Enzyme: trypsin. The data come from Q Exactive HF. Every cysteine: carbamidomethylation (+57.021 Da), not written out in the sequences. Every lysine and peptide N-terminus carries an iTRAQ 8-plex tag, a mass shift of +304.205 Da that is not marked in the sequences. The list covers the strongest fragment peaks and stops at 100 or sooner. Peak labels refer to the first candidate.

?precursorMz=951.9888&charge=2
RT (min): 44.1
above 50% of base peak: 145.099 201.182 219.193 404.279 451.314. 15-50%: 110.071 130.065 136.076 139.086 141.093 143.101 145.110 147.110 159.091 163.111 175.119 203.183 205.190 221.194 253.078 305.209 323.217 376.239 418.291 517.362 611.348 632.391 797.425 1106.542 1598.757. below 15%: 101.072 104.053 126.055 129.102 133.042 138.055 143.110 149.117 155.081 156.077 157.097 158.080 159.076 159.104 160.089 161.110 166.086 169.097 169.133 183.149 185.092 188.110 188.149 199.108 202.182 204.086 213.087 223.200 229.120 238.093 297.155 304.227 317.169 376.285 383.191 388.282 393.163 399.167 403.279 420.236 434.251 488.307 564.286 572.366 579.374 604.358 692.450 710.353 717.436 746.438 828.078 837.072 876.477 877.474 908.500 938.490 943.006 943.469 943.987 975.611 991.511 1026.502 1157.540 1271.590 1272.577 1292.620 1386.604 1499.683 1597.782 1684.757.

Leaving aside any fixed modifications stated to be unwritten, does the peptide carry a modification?
No, nothing to report.

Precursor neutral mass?
Using (m/z − 1.00728) × 2, the mass is 1901.963 Da.

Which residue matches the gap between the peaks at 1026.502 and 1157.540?
Gap 131.038: methionine (M), residue mass 131.040.

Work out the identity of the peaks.
b1 = 404.279; y1 = 451.314; W immonium = 159.091; b3 = 632.391; b7 = 1106.542; y3 = 797.425; y2 = 611.348; b2 = 517.362; b4 = 746.438; y9 = 1499.683; a1 = 376.285; precursor-NH3++ = 943.469; b5 = 877.474; y7 = 1271.590; b6 = 991.511; y5 = 1026.502; C(cam) immonium = 133.042; b8 = 1292.620; y8 = 1386.604; y6 = 1157.540; M immonium = 104.053

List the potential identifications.
VLDNMNDWCK [firm]

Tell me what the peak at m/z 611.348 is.
m/z 611.348 is identified as y2, representing the last 2 residues (CK), charge 1+.

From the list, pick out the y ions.
y1, y2, y3, y5, y6, y7, y8 and y9.

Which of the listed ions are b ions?
b1, b2, b3, b4, b5, b6, b7 and b8.

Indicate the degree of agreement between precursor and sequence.
The theoretical value, m/z 951.9867, yields a relative error of +2.2 ppm.